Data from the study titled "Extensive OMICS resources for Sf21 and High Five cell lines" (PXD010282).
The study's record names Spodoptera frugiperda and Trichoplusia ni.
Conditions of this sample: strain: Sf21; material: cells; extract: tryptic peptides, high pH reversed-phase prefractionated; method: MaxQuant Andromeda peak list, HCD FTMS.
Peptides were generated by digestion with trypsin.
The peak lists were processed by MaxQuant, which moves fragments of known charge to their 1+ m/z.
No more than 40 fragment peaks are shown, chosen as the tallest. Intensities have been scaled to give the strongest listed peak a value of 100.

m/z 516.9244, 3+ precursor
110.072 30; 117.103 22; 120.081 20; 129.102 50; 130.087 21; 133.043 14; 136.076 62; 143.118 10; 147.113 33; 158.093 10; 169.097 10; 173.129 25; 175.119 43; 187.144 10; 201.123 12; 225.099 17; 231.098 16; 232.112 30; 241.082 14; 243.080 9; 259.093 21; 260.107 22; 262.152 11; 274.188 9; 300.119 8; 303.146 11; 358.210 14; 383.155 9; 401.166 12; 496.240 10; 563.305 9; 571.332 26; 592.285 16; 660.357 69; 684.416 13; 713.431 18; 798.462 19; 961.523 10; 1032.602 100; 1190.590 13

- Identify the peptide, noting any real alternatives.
  VC[Carbamidomethyl]VNDYNIGRPNK (99%)

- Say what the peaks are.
  y1 = 147.113; y3 = 358.210; y5 = 571.332; y6 = 684.416; y7 = 798.462; y8 = 961.523; y10 = 1190.590; b2 = 260.107; y1-18 = 129.102; y1-17 = 130.087; a2 = 232.112; imm. C(cam) = 133.043; imm. Y = 136.076

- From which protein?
  unspecific monooxygenase (LOC118264054, A0A9R0E9G1, Spodoptera frugiperda), residues 399 to 411 (other genes whose proteins hold it: 1).

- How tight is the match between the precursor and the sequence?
  Theory gives m/z 516.9244; the error is then -0.1 ppm.